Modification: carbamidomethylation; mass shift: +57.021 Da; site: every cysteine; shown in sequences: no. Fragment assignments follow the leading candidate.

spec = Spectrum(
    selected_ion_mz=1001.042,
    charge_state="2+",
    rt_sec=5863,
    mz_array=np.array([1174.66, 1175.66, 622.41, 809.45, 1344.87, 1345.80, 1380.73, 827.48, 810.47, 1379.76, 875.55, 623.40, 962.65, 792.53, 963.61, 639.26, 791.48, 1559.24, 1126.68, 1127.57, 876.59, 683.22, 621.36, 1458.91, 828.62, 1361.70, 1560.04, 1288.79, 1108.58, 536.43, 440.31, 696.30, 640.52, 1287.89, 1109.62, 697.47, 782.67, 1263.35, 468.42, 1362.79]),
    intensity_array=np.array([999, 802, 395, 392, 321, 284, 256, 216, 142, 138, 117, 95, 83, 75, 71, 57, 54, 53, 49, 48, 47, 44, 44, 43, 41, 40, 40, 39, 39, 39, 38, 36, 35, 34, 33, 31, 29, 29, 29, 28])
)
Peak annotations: 622.41 y6 | 875.55 y9 +PGV | 962.65 y10 +S | 1174.66 y12 +PD | 1287.89 y13 +L | 1344.87 y14 +G | 827.48 b10 | 1126.68 b13 +PDS | 1379.76 b16 +PGV | 639.26 b8-H2O | 696.30 b9-H2O | 809.45 b10-H2O | 1108.58 b13-H2O | 1361.70 b16-H2O | 1458.91 b17-H2O | 623.40 y6 13C | 810.47 b10-H2O 13C | 828.62 b10 13C | 876.59 y9 13C | 1175.66 y12 13C | 1345.80 y14 13C | 1362.79 b16-H2O 13C
Ranking:
1. AGSGVATLGLPDSPGVPEGIAK[+8.0142] 0.90
PTMs: a heavy SILAC label on K22
Calculated monoisotopic mass: 2000.0670 Da
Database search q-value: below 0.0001
Organism: Staphylococcus aureus

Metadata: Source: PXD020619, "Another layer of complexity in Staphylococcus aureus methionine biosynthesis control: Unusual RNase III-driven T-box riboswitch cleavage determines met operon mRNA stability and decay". Sample origin: Staphylococcus aureus subsp. aureus str. Newman. Proteins were digested with trypsin. Method used for fragmentation: CID. Fragment masses are of low resolution, good to about 0.5 m/z.